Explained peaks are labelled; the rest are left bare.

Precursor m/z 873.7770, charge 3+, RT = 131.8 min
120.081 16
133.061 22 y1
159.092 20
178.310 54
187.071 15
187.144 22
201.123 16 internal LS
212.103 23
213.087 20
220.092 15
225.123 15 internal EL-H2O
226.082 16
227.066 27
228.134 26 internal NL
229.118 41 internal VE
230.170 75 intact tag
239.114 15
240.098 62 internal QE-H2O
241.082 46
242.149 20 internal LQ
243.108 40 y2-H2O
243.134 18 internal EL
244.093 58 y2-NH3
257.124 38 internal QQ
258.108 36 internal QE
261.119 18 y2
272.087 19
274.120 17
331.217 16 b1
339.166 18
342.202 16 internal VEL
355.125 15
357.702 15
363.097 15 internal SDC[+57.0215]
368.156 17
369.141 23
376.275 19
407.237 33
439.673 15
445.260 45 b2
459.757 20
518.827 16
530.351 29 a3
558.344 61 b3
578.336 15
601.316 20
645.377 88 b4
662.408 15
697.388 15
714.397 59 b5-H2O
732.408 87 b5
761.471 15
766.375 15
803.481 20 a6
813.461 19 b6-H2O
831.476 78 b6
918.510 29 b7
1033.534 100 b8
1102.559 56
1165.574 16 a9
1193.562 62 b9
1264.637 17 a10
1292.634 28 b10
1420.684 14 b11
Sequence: [+229.1629]-TNLSSVSDC[+57.0215]VQQVVELLQEQN
Confidence: 0.99
Calculated monoisotopic mass: 2618.3061 Da
Bond coverage: 13 of 20
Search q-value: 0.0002
Neutral mass: 2618.309 Da
Specificity: one end was not made by the enzyme
Stretches of unproven order: Q12-E19

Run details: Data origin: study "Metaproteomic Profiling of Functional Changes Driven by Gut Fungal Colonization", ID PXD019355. The biological material was derived from Mus musculus. Enzyme: trypsin. Precursors were fragmented using HCD; instrument: Orbitrap Fusion Lumos.